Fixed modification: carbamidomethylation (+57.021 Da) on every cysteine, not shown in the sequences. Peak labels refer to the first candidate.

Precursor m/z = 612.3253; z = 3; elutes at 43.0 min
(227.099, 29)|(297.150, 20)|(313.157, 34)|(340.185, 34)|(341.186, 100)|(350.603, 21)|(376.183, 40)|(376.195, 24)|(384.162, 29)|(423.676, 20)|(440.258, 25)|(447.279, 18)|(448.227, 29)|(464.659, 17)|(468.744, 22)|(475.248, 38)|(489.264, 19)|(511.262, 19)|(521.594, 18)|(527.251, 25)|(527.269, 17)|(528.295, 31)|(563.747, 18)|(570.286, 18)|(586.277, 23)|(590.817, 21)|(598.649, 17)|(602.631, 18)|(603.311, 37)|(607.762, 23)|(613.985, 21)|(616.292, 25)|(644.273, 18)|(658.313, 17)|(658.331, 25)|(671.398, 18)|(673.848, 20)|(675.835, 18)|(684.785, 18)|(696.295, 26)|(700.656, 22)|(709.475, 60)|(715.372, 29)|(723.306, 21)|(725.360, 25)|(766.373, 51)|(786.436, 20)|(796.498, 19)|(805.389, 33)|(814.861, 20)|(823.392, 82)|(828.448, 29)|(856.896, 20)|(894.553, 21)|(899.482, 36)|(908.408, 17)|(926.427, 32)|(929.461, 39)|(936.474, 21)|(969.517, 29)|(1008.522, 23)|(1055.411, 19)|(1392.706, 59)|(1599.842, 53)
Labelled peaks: 376.183 y3 | 475.248 y4 | 603.311 y5 | 766.373 y6 | 823.392 y7 | 936.474 y8 | 468.744 y8^2 | 673.848 y12^2 | 489.264 b4 | 715.372 b6 | 828.448 b7 | 899.482 b8 | 586.277 y5-NH3 | 805.389 y7-H2O | 340.185 PEL internal
Sequences that fit:
* VLFEPELALGYQVNDK, probability 99%
Elemental formula: C85H131N19O26
Theoretical neutral mass: 1833.9513 Da
Backbone bonds with an ion: 9 of 15
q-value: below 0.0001
Protein match: Lipid A 3-O-deacylase PagL (CCNA_03202, A0A0H3CBQ1)
Residues: 158-173
Taxon: Caulobacter vibrioides
Neutral mass: 1833.954 Da
Order taken from the database: V1-E4, P5-E6, N14-K16

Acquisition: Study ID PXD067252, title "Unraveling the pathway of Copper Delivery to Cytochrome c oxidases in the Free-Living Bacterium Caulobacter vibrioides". The sample was taken from Caulobacter vibrioides NA1000. Sample details: strain: NA1000; material: whole cells. Protease used: trypsin. Note that the instrument was timsTOF Pro.